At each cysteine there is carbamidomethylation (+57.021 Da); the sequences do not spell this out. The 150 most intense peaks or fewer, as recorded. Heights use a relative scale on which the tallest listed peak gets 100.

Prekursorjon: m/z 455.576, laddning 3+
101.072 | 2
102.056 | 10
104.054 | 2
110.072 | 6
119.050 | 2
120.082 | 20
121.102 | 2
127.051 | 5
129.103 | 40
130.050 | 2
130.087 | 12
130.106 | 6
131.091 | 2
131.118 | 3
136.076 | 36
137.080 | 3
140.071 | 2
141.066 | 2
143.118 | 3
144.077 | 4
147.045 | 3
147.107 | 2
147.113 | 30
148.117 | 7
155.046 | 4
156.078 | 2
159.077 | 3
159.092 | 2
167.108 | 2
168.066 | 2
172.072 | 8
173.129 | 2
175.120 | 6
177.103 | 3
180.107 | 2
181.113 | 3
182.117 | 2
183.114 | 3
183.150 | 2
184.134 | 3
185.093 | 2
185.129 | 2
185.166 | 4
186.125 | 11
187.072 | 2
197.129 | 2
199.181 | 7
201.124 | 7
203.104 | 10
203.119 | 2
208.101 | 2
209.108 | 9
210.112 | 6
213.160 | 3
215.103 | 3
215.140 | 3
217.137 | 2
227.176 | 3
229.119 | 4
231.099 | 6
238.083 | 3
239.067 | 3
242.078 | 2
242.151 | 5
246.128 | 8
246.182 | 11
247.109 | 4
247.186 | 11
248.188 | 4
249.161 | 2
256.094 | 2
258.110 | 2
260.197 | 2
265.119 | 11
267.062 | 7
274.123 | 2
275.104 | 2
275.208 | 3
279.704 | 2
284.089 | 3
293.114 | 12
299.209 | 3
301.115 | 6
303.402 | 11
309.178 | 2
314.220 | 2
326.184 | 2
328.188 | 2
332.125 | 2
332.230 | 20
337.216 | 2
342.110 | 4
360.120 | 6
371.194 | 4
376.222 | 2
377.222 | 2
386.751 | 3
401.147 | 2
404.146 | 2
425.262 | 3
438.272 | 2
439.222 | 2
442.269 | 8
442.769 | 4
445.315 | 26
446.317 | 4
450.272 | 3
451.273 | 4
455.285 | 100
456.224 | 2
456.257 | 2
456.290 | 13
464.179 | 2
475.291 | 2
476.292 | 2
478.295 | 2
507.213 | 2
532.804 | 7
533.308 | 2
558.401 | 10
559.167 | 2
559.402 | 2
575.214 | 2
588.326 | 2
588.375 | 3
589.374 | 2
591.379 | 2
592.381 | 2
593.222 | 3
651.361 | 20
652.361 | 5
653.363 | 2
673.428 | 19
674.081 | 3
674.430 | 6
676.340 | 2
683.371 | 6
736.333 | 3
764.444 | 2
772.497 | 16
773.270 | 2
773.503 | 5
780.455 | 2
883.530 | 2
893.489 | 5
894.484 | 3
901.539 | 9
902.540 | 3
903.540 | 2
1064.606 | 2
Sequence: NGEYEVDILGKK
Probability correct: 0.99
Molecular formula: C60H97N15O21
Calculated monoisotopic mass: 1363.6983 Da
Intensity explained: 41%
Order taken from the database: N1-G2
Labelled peaks: 147.113: y(1) | 275.208: y(2) | 332.230: y(3) | 445.315: y(4) | 558.401: y(5) | 279.704: y(5)²⁺ | 673.428: y(6) | 337.216: y(6)²⁺ | 772.497: y(7) | 386.751: y(7)²⁺ | 901.539: y(8) | 451.273: y(8)²⁺ | 1064.606: y(9) | 532.804: y(9)²⁺ | 172.072: b(2) | 301.115: b(3) | 464.179: b(4) | 593.222: b(5) | 129.103: y(1)-H2O | 130.087: y(1)-NH3 | 314.220: y(3)-H2O | 883.530: y(8)-H2O | 442.269: y(8)-H2O²⁺ | 588.326: y(10)-H2O²⁺ | 155.046: b(2)-NH3 | 284.089: b(3)-NH3 | 575.214: b(5)-H2O | 144.077: a(2) | 299.209: internal-LGK | 328.188: internal-VDI | 507.213: internal-YEVD | 102.056: immonium E | 136.076: immonium Y | 130.106: y(1)-H2O M+1 | 131.091: y(1)-NH3 M+1 | 137.080: immonium Y M+1 | 148.117: y(1) M+1 | 442.769: y(8)-H2O²⁺ M+1 | 446.317: y(4) M+1 | 533.308: y(9)²⁺ M+1 | 559.402: y(5) M+1 | 674.430: y(6) M+1 | 773.503: y(7) M+1 | 902.540: y(8) M+1 | 903.540: y(8) M+2

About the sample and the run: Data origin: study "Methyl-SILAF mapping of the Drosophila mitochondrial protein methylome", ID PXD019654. Species sampled: Drosophila melanogaster. Proteolytic enzyme: trypsin. MS2 fragmentation method: HCD.